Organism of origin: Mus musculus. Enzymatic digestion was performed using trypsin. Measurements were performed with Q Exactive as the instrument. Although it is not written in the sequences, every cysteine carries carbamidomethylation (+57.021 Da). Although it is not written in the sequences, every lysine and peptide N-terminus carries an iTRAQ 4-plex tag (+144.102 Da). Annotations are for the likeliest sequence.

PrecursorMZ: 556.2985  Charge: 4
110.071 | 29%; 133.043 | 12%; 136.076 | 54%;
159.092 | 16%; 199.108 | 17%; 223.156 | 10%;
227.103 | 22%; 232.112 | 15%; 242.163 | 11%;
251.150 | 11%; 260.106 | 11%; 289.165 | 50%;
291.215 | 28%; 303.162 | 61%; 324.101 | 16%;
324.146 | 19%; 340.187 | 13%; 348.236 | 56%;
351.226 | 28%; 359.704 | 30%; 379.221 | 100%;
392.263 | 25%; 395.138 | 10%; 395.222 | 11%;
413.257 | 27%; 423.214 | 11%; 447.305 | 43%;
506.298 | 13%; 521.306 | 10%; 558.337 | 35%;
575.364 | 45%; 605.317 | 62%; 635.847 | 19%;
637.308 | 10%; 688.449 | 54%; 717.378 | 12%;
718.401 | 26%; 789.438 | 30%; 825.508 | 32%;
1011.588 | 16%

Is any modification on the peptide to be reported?
No, none.

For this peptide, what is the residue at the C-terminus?
Lysine [K].

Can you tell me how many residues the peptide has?
16 residues in total.

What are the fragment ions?
y1+ +K 291.215, y2+ +G 348.236, y3+ +V 447.305, y4+ +Q 575.364, y5+ +I 688.449, y6+ +H 825.508, y6++ 413.257, y7+ +W 1011.588, y7++ 506.298, y9++ +CV 635.847, y10++ +Y 717.378, b1+ +P 242.163, b2+ +H 379.221, b4+ +PE 605.317, b4++ 303.162, b5+ +L 718.401, b5++ 359.704, b6+ +A 789.438, b6++ 395.222, y4-NH3+ 558.337, a2+ 351.226, internal-PE-CO 199.108, internal-HI-CO 223.156, internal-PE 227.103, internal-CV-CO 232.112, internal-HI 251.150, internal-CV 260.106, internal-YC 324.101, internal-WH 324.146, internal-PEL 340.187, internal-AYC 395.138, internal-VWH 423.214, immonium H 110.071, immonium C(cam) 133.043, immonium Y 136.076, immonium W 159.092

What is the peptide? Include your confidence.
#1 PHPELAYCVWHIQVGK - 99%

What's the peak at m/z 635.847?
mz=635.847; ion=y9++; description=the last 9 residues (CVWHIQVGK), charge 2+

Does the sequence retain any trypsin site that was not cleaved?
Missed sites: 0.